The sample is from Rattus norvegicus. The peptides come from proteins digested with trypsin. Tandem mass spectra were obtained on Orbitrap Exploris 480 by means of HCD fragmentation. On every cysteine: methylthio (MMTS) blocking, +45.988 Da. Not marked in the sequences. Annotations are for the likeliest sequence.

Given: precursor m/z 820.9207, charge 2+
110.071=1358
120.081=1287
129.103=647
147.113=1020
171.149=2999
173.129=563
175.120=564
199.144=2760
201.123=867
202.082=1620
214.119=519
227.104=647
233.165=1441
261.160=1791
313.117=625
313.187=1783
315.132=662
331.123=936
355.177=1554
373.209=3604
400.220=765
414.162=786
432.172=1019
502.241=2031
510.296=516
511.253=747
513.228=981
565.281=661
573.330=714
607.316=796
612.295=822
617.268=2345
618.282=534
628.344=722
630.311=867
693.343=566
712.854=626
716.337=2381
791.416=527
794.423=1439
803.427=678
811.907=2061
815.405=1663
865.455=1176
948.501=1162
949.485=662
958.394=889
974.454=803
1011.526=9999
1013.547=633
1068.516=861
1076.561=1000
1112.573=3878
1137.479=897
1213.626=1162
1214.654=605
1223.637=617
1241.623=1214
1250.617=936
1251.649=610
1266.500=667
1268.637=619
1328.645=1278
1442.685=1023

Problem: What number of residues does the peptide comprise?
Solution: 14 residues.

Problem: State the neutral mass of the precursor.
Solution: It is 1639.827 Da, since (m/z − 1.00728) × 2 gives that value.

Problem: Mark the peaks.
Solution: y(1) 147.113; y(3) 373.209; y(5) 573.330; y(8) 948.501; y(9) 1076.561; y(10) 1213.626; y(10)++ 607.316; b(3) 315.132; b(5) 565.281; b(6) 693.343; b(9) 1068.516; b(11) 1268.637; y(1)-H2O 129.103; b(11)-H2O 1250.617; prec-H2O++ 811.907; H immonium 110.071; F immonium 120.081

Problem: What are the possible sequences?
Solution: EANIHQFIDSLPEK, near certain